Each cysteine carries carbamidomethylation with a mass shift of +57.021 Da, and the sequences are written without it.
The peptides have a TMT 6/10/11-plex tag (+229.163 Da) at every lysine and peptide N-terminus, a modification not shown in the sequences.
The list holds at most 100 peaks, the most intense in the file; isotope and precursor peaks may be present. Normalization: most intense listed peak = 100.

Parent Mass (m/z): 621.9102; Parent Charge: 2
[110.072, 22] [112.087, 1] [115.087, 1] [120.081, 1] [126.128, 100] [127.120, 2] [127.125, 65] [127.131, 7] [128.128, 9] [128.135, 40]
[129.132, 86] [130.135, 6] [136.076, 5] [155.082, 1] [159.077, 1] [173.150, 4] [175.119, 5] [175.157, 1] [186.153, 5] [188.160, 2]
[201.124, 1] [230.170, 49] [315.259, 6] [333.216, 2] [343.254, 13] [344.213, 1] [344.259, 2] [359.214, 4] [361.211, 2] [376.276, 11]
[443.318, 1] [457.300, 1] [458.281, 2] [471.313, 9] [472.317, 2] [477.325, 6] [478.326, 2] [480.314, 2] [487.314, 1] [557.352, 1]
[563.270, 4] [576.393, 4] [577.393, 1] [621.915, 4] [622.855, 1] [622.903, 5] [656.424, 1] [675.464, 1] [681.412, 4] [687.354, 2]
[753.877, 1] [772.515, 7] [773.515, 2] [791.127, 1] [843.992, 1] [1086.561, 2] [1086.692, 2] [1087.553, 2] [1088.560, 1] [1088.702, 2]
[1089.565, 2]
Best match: LQPVVTK (confidence 99%)
PTMs: only the fixed ones
Elemental formula: C52[13C]8H105N11[15N]2O14
Calculated monoisotopic mass: 1241.8113 Da
Error: -4.4 ppm
Protein match: Aminopeptidase-like 1 (npepl1, Q561T4)
Position in protein: 43-49
Neutral mass: 1241.806 Da
What each peak is:
126.128 → reporter
127.120 → reporter
127.125 → reporter
127.131 → reporter
128.128 → reporter
128.135 → reporter
129.132 → reporter
130.135 → reporter
230.170 → intact tag
315.259 → a1
343.254 → b1
344.259 → b1+i
376.276 → y1
443.318 → a2
471.313 → b2
472.317 → b2+i
477.325 → y2
478.326 → y2+i
576.393 → y3
577.393 → y3+i
621.915 → precursor^2
675.464 → y4
772.515 → y5
773.515 → y5+i

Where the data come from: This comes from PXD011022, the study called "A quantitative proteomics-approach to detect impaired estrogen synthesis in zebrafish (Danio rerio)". The sample was taken from Danio rerio. Recorded for this sample: material: testis; time: 21 days exposure. Digestion of the proteins employed trypsin. Spectra were acquired on Q Exactive.